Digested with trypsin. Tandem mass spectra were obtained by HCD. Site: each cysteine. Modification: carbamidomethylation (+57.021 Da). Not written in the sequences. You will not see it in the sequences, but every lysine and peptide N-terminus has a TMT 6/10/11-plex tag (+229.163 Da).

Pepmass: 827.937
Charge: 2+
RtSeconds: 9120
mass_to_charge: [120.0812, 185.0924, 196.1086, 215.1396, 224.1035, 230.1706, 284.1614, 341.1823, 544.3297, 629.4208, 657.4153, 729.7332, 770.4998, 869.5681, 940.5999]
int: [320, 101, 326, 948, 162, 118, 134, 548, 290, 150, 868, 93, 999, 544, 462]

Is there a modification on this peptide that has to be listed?
Yes: phosphorylation on S12.

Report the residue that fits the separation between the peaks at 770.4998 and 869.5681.
The peaks are 99.0683 apart, matching valine (V) with residue mass 99.0684.

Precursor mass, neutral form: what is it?
In daltons, 1653.859, from (m/z − 1.00728) × 2.

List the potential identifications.
LGGSLIVAFEGS(ph)PV
Match confidence: 99%
Alternative assignments: n/a

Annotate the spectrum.
215.1396 (y2), 544.3297 (b4), 657.4153 (b5), 770.4998 (b6), 869.5681 (b7), 940.5999 (b8), 284.1614 (y3-H3PO4), 341.1823 (y4-H3PO4), 629.4208 (a5), 120.0812 (imm. F), 230.1706 (whole tag)